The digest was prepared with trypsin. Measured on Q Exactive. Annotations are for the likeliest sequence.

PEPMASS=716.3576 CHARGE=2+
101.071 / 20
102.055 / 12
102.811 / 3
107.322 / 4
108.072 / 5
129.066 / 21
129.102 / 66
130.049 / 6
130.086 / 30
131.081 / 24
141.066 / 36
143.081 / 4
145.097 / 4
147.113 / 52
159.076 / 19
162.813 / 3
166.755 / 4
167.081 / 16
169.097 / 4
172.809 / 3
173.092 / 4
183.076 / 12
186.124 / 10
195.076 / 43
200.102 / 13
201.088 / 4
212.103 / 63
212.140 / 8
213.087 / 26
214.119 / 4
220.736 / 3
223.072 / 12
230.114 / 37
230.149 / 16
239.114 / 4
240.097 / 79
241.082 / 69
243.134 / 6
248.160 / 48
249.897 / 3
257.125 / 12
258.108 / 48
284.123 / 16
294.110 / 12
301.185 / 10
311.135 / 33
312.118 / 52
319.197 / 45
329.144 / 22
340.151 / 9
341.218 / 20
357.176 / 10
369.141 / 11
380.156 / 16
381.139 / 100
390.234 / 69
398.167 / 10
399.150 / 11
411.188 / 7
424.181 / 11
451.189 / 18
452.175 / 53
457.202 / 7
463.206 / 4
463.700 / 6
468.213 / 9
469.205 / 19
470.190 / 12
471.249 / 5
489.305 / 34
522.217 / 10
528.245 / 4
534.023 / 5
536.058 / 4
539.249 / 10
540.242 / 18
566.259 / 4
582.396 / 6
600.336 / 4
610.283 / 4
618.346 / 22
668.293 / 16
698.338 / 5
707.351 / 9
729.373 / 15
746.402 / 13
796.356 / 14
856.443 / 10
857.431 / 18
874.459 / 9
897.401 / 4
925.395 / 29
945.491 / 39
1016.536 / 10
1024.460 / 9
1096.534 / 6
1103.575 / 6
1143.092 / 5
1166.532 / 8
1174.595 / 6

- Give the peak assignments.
  147.113 is y(1), 248.160 is y(2), 319.197 is y(3), 390.234 is y(4), 489.305 is y(5), 618.346 is y(6), 746.402 is y(7), 874.459 is y(8), 945.491 is y(9), 1016.536 is y(10), 1103.575 is y(11), 1174.595 is y(12), 258.108 is b(2), 329.144 is b(3), 129.102 is y(1)-H2O, 130.086 is y(1)-NH3, 230.149 is y(2)-H2O, 301.185 is y(3)-H2O, 600.336 is y(6)-H2O, 729.373 is y(7)-NH3, 856.443 is y(8)-H2O, 857.431 is y(8)-NH3, 240.097 is b(2)-H2O, 241.082 is b(2)-NH3, 311.135 is b(3)-H2O, 312.118 is b(3)-NH3, 398.167 is b(4)-H2O, 399.150 is b(4)-NH3, 469.205 is b(5)-H2O, 470.190 is b(5)-NH3, 540.242 is b(6)-H2O, 668.293 is b(7)-H2O, 796.356 is b(8)-H2O, 925.395 is b(9)-H2O, 1024.460 is b(10)-H2O, 1166.532 is b(12)-H2O, 101.071 is a(1), 230.114 is a(2), 707.351 is p-H2O(2+), 131.081 is int(AS-CO), 141.066 is int(AS-H2O), 143.081 is int(AA), 145.097 is int(AT-CO), 159.076 is int(AS), 173.092 is int(AT), 183.076 is int(EA-H2O), 200.102 is int(AQ), 201.088 is int(EA), 257.125 is int(QQ), 357.176 is int(QEV), 457.202 is int(AQQE), 102.055 is imm E

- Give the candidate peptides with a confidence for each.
  QEASAAQQEVAATK
Certainty: confident
Lower-ranked matches: none close

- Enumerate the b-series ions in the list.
  b2 and b3.

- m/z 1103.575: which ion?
  m/z 1103.575 corresponds to y(11), i.e. the last 11 residues (SAAQQEVAATK), charge 1+.

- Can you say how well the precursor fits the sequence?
  Referenced to the computed m/z of 716.3573, the error is +0.4 ppm.